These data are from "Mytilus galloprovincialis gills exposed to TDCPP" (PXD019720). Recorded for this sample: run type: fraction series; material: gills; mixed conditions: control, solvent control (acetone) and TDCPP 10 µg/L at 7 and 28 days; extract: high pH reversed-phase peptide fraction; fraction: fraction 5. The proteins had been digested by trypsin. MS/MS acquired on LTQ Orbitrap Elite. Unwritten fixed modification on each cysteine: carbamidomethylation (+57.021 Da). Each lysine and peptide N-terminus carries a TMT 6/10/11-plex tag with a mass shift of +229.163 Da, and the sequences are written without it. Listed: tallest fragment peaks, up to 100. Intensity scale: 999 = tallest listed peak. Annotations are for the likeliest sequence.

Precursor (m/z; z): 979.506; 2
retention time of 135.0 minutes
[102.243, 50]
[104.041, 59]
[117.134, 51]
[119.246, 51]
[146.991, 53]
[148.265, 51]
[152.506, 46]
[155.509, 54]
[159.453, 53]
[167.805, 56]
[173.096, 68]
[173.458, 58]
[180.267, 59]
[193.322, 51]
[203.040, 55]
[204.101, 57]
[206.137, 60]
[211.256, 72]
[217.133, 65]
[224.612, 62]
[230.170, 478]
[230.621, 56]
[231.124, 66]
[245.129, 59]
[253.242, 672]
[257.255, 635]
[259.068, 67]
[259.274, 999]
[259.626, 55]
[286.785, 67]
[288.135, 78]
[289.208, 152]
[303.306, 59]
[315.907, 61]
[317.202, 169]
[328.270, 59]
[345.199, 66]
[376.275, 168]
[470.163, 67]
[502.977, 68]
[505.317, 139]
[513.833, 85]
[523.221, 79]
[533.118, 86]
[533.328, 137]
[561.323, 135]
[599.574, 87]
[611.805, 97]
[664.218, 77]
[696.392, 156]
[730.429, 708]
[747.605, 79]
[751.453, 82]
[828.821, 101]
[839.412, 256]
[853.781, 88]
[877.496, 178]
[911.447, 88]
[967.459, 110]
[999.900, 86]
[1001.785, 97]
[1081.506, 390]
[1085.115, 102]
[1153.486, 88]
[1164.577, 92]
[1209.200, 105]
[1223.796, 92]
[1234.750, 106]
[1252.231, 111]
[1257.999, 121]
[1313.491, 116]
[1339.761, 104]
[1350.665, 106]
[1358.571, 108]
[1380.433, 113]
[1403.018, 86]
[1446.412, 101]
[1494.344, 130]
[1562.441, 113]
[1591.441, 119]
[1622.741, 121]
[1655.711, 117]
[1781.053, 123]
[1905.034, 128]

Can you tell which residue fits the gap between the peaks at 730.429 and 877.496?
With a residue mass of 147.068, phenylalanine (F) matches the gap of 147.067.

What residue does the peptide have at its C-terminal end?
It is lysine (K).

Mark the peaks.
tag ion: 230.17
a1: 289.21
b1: 317.20
y1: 376.28
y2: 505.32
internal PFYD: 523.22
a3: 533.33
b3: 561.32
y4: 730.43
b5: 839.41
y5: 877.50
b8: 1081.51

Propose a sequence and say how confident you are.
SPFYDAGNFPQEK
Estimated probability: 99%

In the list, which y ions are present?
y1, y2, y4 and y5.

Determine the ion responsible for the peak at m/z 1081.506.
For m/z 1081.506, the assignment is b8: the first 8 residues (SPFYDAGN), charge 1+.

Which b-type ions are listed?
b1, b3, b5 and b8.

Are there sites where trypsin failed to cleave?
There are none.